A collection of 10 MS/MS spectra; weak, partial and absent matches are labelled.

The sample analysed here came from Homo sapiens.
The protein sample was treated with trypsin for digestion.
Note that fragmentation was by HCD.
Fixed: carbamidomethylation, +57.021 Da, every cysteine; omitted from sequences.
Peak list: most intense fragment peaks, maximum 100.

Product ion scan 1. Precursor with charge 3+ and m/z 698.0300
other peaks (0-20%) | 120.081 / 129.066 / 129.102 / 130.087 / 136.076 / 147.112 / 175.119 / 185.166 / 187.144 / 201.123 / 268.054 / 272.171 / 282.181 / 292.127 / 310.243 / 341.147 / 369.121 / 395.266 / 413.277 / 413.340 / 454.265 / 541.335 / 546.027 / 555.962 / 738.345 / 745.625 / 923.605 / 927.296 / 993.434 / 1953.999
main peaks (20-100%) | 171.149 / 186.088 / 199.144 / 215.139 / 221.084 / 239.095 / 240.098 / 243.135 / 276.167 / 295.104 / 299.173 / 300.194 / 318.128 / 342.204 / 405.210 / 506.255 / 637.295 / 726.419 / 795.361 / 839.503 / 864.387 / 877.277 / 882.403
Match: VVTLQGQIIEQSGTMTGGGSK as its M+1 isotope - 0.90
Assigned peaks:
- y1+, 147.11
- y5+, 405.21
- y6+, 506.26
- y7+, 637.30
- y8+, 738.35
- y9+, 795.36
- y10+, 882.40
- b2+, 199.14
- b3+, 300.19
- b4+, 413.28
- b5+, 541.34
- b7+, 726.42
- b8+, 839.50
- y1-H2O+, 129.10
- y1-NH3+, 130.09
- y10-H2O+, 864.39
- y11-NH3+, 993.43
- b3-H2O+, 282.18
- b4-H2O+, 395.27
- a2+, 171.15
- internal QG, 186.09
- internal TL-CO, 187.14
- internal VT, 201.12
- internal TL, 215.14
- internal IE, 243.14
- internal LQG, 299.17

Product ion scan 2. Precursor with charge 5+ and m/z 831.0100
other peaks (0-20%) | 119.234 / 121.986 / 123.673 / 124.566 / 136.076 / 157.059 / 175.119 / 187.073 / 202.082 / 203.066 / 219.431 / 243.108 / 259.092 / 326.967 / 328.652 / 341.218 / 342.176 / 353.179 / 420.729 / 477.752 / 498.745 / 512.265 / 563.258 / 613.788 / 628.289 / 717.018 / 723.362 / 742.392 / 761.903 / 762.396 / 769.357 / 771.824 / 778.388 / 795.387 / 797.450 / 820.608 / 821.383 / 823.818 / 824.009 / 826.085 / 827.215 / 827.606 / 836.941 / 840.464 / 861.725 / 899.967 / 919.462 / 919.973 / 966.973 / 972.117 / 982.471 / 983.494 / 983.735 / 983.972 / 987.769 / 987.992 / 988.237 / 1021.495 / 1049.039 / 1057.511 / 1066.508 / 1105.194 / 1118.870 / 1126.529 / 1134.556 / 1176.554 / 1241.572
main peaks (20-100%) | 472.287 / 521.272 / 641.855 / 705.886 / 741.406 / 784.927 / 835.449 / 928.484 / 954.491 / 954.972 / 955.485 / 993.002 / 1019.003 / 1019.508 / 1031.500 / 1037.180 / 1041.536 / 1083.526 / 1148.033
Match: SDSIRPALNSPVERPSSDQEEGETSAQTERVPLDLSPR as its M+1 isotope - 0.90
Assigned peaks:
- y1+, 175.12
- y4+, 472.29
- y7+, 797.45
- y11++, 641.86
- y12++, 705.89
- y13++, 741.41
- y14++, 784.93
- y15++, 835.45
- y16++, 899.97
- y17++, 928.48
- y18++, 993.00
- y19++, 1057.51
- y28+++, 1037.18
- b2+, 203.07
- b8+, 840.46
- b8++, 420.73
- b9+, 954.49
- b9++, 477.75
- b10+, 1041.54
- b10++, 521.27
- b14++, 761.90
- b18++, 954.97
- b19++, 1019.00
- b20++, 1083.53
- b21++, 1148.03
- b22++, 1176.55
- y3-NH3+, 342.18
- y17-H2O++, 919.46
- y17-NH3++, 919.97
- b10-H2O++, 512.27
- parent-H2O^5, 827.22
- internal EG, 187.07
- internal NS, 202.08
- internal EE, 259.09
- b19++ isotope, 1019.51

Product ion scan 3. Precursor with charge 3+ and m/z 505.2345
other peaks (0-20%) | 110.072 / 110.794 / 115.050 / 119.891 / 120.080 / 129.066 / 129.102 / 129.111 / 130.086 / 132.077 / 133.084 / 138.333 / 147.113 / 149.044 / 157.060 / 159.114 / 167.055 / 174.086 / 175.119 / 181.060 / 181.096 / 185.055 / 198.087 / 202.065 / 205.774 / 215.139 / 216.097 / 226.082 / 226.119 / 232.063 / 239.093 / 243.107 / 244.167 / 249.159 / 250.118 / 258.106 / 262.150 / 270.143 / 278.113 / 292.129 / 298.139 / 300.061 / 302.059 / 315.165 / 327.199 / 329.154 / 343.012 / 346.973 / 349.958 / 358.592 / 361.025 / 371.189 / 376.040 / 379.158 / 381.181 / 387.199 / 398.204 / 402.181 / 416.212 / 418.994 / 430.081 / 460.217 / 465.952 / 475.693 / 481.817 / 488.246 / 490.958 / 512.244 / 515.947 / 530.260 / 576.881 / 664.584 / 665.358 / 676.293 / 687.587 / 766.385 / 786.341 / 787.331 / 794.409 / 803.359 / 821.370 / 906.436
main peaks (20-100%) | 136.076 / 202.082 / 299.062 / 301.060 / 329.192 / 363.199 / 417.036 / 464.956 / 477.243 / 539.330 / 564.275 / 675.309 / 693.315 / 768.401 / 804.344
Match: SNLTNYQESNTSR - 0.99
Assigned peaks:
- y1+, 175.12
- y2+, 262.15
- y3+, 363.20
- y4+, 477.24
- y5+, 564.28
- b2+, 202.08
- b3+, 315.17
- b4+, 416.21
- b5+, 530.26
- b6+, 693.32
- b7+, 821.37
- y4-NH3+, 460.22
- y7-H2O++, 402.18
- b2-NH3+, 185.06
- b3-NH3+, 298.14
- b4-H2O+, 398.20
- b5-H2O+, 512.24
- b6-H2O+, 675.31
- b6-NH3+, 676.29
- b7-H2O+, 803.36
- b7-NH3+, 804.34
- a2+, 174.09
- internal TN-H2O, 198.09
- internal LT, 215.14
- internal TN, 216.10
- internal NY-CO, 250.12
- internal QE, 258.11
- internal NY, 278.11
- internal YQ, 292.13
- internal TNY, 379.16
- immonium Y, 136.08

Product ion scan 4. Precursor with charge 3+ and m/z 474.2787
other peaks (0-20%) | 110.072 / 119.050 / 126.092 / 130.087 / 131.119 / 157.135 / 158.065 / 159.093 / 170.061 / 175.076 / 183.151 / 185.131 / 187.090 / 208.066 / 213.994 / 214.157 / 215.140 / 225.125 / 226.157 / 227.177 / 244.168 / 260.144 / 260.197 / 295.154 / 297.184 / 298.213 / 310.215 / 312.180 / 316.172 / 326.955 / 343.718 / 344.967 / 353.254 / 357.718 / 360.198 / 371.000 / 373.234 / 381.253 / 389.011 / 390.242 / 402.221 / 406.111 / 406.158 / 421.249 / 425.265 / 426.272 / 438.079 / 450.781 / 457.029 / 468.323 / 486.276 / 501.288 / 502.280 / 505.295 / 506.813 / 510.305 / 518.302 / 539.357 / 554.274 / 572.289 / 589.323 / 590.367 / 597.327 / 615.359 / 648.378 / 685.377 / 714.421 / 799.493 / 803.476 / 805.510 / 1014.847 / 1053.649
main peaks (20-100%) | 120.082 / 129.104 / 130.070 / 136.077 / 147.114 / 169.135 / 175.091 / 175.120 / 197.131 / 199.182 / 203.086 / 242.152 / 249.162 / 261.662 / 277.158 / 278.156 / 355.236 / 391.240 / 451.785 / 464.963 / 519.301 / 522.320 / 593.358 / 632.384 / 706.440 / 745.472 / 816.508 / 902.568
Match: YLLQPVLAPLHR as its M+1 isotope - 0.90
Assigned peaks:
- y1+, 175.12
- y2+, 312.18
- y3+, 425.27
- y4+, 522.32
- y4++, 261.66
- y5+, 593.36
- y5++, 297.18
- y6+, 706.44
- y7+, 805.51
- y8+, 902.57
- y8++, 451.79
- b2+, 277.16
- b3+, 390.24
- b4+, 518.30
- b5+, 615.36
- b6+, 714.42
- y2-NH3+, 295.15
- y4-NH3+, 505.30
- a2+, 249.16
- internal PVL, 310.22
- internal LLQ, 355.24
- internal PVLA, 381.25
- immonium H, 110.07
- immonium Y, 136.08
- b4+ isotope, 519.30

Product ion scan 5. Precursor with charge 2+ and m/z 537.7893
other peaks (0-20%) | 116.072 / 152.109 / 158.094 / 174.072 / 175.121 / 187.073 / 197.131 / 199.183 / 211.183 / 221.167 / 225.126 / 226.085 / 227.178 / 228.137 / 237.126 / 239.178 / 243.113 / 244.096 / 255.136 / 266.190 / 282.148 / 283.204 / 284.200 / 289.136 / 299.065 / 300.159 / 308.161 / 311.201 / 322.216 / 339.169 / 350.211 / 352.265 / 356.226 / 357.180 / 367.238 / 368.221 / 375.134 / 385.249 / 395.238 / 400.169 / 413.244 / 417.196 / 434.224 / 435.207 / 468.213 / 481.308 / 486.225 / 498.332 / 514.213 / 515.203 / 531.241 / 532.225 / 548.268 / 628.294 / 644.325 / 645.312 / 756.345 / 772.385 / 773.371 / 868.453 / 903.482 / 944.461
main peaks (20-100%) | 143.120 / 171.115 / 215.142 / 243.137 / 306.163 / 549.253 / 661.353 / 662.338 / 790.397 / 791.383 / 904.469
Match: GLLELNQ[Deamidated]MR - 0.90; alternatively GLLELN[Deamidated]QMR - 0.05
Same sequence; the site is what is uncertain.
Assigned peaks for the first candidate:
- y1+, 175.12
- y2+, 306.16
- y3+, 435.21
- y4+, 549.25
- y5+, 662.34
- y6+, 791.38
- y7+, 904.47
- b2+, 171.12
- b3+, 284.20
- b4+, 413.24
- y1-NH3+, 158.09
- y2-NH3+, 289.14
- y3-H2O+, 417.20
- y4-H2O+, 531.24
- y4-NH3+, 532.23
- y5-NH3+, 645.31
- y6-H2O+, 773.37
- b3-H2O+, 266.19
- b4-H2O+, 395.24
- a2+, 143.12
- a4+, 385.25
- internal LL-CO, 199.18
- internal LE-CO, 215.14
- internal LE-H2O, 225.13
- internal LL, 227.18
- internal LN, 228.14
- internal LE, 243.14
- internal NQ[Deamidated], 244.10
- internal ELN-H2O, 339.17
- internal ELN, 357.18
- internal ELNQ[Deamidated], 486.23

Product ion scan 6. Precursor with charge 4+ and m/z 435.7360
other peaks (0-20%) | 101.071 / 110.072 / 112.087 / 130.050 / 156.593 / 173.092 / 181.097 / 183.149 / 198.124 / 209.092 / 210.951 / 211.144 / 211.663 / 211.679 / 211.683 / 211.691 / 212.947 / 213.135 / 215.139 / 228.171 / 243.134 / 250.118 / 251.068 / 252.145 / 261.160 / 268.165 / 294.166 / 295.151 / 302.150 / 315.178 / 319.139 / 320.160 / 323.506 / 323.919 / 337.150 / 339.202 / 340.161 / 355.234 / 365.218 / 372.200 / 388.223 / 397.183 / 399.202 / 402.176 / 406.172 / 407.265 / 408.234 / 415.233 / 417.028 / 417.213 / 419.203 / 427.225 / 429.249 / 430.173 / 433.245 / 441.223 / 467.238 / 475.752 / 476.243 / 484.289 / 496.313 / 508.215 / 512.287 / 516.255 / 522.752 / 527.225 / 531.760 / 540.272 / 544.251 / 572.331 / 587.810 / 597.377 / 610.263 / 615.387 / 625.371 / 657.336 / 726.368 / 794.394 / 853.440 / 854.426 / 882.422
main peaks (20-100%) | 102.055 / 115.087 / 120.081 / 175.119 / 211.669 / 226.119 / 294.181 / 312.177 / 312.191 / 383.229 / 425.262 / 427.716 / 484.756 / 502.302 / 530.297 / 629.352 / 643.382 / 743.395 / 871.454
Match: PLTAFLEPQNGFLHR - 0.99
Assigned peaks:
- y1+, 175.12
- y2+, 312.18
- y2++, 156.59
- y3+, 425.26
- y3++, 213.14
- y4+, 572.33
- y5+, 629.35
- y5++, 315.18
- y6+, 743.40
- y6++, 372.20
- y7+, 871.45
- y8++, 484.76
- y8+++, 323.51
- b2+, 211.14
- b3+, 312.19
- b4+, 383.23
- b5+, 530.30
- b6+, 643.38
- y2-H2O+, 294.17
- y2-NH3+, 295.15
- y3-NH3+, 408.23
- y6-NH3+, 726.37
- y7-NH3+, 854.43
- y7-NH3++, 427.72
- y8-NH3++, 476.24
- y9-H2O++, 540.27
- b3-H2O+, 294.18
- b4-H2O+, 365.22
- b5-H2O+, 512.29
- b6-H2O+, 625.37
- a2+, 183.15
- a4+, 355.23
- a5+, 502.30
- a6+, 615.39
- internal TA, 173.09
- internal PQ-CO, 198.12
- internal LT, 215.14
- internal PQ, 226.12
- internal LE, 243.13
- internal FL, 261.16
- internal TAF-H2O, 302.15
- internal NGF, 319.14
- internal TAF, 320.16
- internal PQN, 340.16
- internal PQNG, 397.18
- internal LTAF, 433.25
- internal PQNGF, 544.25
- internal PQNGFL, 657.34
- immonium Q, 101.07
- immonium E, 102.06
- immonium H, 110.07
- immonium R-NH3, 112.09
- immonium F, 120.08

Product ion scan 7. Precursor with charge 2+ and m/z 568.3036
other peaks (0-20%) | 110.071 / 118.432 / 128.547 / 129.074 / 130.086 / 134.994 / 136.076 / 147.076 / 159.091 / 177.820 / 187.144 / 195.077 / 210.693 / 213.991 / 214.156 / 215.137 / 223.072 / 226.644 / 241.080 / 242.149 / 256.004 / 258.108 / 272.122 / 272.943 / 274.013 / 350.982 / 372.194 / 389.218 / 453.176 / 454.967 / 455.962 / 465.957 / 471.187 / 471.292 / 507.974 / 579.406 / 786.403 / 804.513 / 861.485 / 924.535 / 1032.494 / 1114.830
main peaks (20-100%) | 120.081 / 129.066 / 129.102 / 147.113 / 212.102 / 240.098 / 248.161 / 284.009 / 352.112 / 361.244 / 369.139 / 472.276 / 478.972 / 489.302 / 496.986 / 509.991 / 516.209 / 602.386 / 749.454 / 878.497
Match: EQEFLQLTK - 0.99
Assigned peaks:
- y1+, 147.11
- y2+, 248.16
- y3+, 361.24
- y4+, 489.30
- y5+, 602.39
- y6+, 749.45
- y7+, 878.50
- b2+, 258.11
- y1-H2O+, 129.10
- y1-NH3+, 130.09
- y4-H2O+, 471.29
- y4-NH3+, 472.28
- b2-H2O+, 240.10
- b2-NH3+, 241.08
- b3-H2O+, 369.14
- b4-H2O+, 516.21
- internal LT-CO, 187.14
- internal LQ-CO, 214.16
- internal LT, 215.14
- internal LQ, 242.15
- internal FLQ, 389.22
- immonium F, 120.08

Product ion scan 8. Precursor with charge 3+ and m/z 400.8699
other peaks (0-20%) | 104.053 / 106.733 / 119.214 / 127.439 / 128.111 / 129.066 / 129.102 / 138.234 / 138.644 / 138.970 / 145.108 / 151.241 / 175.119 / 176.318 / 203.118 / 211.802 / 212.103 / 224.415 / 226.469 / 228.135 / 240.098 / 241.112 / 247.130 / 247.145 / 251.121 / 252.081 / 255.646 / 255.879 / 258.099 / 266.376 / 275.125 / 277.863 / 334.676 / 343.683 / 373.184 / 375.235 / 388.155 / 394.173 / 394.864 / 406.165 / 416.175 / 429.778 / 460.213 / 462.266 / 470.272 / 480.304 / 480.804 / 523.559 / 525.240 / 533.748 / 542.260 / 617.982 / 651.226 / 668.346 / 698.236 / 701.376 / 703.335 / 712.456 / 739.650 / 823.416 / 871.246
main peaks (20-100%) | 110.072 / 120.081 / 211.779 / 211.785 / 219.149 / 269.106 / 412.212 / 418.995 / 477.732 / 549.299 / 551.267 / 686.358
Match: VFMHHSSLSR - 0.99
Assigned peaks:
- y1+, 175.12
- y3+, 375.24
- y4+, 462.27
- y5+, 549.30
- y6+, 686.36
- y6++, 343.68
- y7+, 823.42
- y7++, 412.21
- y8++, 477.73
- y9++, 551.27
- b2+, 247.15
- y6-H2O+, 668.35
- y6-H2O++, 334.68
- y9-H2O++, 542.26
- a2+, 219.15
- parent-H2O+++, 394.86
- internal MH-CO, 241.11
- internal HH-CO, 247.13
- internal MH, 269.11
- internal HH, 275.13
- internal MHH, 406.17
- internal FMH, 416.18
- immonium M, 104.05
- immonium H, 110.07
- immonium F, 120.08

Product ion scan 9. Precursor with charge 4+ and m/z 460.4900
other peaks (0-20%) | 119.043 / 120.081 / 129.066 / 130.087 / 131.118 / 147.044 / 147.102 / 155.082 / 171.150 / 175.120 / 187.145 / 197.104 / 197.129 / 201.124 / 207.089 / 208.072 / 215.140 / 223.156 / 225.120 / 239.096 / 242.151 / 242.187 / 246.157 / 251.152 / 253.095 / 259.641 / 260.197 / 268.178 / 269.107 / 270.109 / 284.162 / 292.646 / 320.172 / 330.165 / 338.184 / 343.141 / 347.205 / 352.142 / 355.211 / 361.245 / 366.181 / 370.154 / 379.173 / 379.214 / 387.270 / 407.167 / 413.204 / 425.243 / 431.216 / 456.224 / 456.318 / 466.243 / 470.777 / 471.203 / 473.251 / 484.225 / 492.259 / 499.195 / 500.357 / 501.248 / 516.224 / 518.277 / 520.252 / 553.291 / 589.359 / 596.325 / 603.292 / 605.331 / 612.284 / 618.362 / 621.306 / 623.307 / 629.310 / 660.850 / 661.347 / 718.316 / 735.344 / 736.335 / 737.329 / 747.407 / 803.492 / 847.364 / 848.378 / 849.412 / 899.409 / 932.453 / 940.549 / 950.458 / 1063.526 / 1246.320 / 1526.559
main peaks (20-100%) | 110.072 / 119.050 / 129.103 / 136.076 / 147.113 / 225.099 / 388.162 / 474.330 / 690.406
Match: YSHLQPGDHLTDITLK as its M+1 isotope - 0.80; alternatively YSHLQ[Deamidated]PGDHLTDITLK - 0.10
The 1 Da shift has two readings: isotope or deamidation.
Assigned peaks for the first candidate:
- y1+, 147.11
- y2+, 260.20
- y3+, 361.25
- y4+, 474.33
- y5+, 589.36
- y6+, 690.41
- y7+, 803.49
- y8+, 940.55
- y8++, 470.78
- y11++, 605.33
- b3+, 388.16
- b4+, 501.25
- b5+, 629.31
- y1-H2O+, 129.10
- y1-NH3+, 130.09
- y2-H2O+, 242.19
- y4-H2O+, 456.32
- y11-H2O++, 596.33
- y12-NH3++, 660.85
- b3-H2O+, 370.15
- b5-NH3+, 612.28
- a4+, 473.25
- internal PG, 155.08
- internal LT-CO, 187.15
- internal SH-CO, 197.10
- internal LT-H2O, 197.13
- internal SH-H2O, 207.09
- internal LT, 215.14
- internal HL-CO, 223.16
- internal SH, 225.10
- internal LQ, 242.15
- internal HL, 251.15
- internal DH, 253.10
- internal PGD, 270.11
- internal SHL-H2O, 320.17
- internal LTD, 330.17
- internal SHL, 338.18
- internal DHL, 366.18
- internal PGDH, 407.17
- internal TDIT, 431.22
- internal SHLQ, 466.24
- internal PGDHL, 520.25
- immonium H, 110.07
- immonium Y, 136.08
- y12-NH3++ isotope, 661.35

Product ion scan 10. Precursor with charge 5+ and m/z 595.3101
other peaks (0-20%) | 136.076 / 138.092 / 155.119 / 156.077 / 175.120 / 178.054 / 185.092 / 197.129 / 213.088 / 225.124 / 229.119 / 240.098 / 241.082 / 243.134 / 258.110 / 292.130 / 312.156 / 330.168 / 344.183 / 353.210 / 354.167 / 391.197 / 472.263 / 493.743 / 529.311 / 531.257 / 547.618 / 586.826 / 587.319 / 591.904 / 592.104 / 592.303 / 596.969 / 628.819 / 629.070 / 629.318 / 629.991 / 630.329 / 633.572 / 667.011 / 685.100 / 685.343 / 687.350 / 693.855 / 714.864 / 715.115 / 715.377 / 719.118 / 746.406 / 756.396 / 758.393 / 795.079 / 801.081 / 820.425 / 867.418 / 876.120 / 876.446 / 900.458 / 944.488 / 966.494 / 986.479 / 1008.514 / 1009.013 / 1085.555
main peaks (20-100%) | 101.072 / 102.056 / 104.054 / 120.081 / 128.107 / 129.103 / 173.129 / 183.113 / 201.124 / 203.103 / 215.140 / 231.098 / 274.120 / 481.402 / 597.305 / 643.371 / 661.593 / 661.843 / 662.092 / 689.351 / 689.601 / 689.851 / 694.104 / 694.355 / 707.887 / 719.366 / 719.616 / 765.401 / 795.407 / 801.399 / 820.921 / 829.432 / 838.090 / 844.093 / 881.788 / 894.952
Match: VTELEQEKQVMQDELDRKEEQVLR - 0.99
Assigned peaks:
- y1+, 175.12
- y8++, 529.31
- y8+++, 353.21
- y9++, 586.83
- y10++, 643.37
- y11++, 707.89
- y11+++, 472.26
- y12++, 765.40
- y13++, 829.43
- y14++, 894.95
- y14+++, 596.97
- y15++, 944.49
- y15+++, 629.99
- y16++, 1008.51
- y17+++, 715.38
- y18+++, 758.39
- y19+++, 801.08
- y20+++, 844.09
- y21+++, 881.79
- b2+, 201.12
- b3+, 330.17
- b9+, 1085.56
- y6-NH3+, 756.40
- y13-H2O++, 820.43
- y13-NH3++, 820.92
- b2-H2O+, 183.11
- b3-H2O+, 312.16
- a2+, 173.13
- parent-NH3^5, 591.90
- internal TEL, 344.18
- immonium Q, 101.07
- immonium E, 102.06
- immonium M, 104.05
- parent-NH3^5 isotope, 592.10
- parent-NH3^5 2nd isotope, 592.30
- y14+++ isotope, 597.31
- y15+++ isotope, 630.33
- y16++ isotope, 1009.01